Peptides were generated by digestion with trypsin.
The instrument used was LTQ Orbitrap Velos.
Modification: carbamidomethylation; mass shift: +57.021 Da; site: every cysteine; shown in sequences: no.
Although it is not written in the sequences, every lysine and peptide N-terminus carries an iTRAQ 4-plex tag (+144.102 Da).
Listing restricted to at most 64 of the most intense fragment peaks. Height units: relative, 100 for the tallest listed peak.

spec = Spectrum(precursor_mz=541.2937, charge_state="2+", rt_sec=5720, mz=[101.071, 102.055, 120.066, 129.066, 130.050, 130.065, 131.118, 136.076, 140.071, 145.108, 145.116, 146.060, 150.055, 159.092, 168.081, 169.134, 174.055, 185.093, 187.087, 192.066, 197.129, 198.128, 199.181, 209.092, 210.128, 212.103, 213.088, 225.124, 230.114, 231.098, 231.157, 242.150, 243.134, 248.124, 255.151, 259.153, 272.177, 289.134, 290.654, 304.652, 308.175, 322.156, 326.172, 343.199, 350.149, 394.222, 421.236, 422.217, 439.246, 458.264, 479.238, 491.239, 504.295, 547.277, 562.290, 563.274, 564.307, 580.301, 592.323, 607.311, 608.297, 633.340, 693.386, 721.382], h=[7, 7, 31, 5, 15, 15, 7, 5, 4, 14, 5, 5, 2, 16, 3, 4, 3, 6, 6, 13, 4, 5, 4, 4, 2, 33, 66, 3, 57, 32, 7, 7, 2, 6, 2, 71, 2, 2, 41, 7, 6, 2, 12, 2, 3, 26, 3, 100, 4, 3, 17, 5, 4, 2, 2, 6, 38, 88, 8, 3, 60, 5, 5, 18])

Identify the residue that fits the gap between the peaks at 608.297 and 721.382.
The step is 113.085; leucine or isoleucine (L/I) has residue mass 113.084 and matches it.

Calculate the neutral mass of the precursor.
Computed: 1080.573 Da. Method: (m/z − 1.00728) × 2.

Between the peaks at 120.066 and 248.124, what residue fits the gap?
Here the gap is 128.058, a match for glutamine (Q) with its residue mass of 128.059.

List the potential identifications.
NYWLLQT
Certainty: 98%

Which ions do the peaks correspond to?
101.071 immonium Q, 102.055 y1-H2O, 120.066 y1, 136.076 immonium Y, 159.092 immonium W, 230.114 y2-H2O, 231.098 y2-NH3, 231.157 a1, 242.150 internal LQ, 248.124 y2, 259.153 b1, 322.156 internal YW-CO, 343.199 y3-H2O, 350.149 internal YW, 394.222 a2, 422.217 b2, 580.301 a3, 608.297 b3, 693.386 a4, 721.382 b4

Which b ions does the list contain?
b1, b2, b3 and b4.

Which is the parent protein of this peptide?
Sugar transporter SWEET1 (SLC50A1, Q9BRV3), residues 215 to 221.

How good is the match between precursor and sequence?
The deviation from the calculated m/z of 541.2936 is +0.2 ppm.

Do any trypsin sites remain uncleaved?
There are none.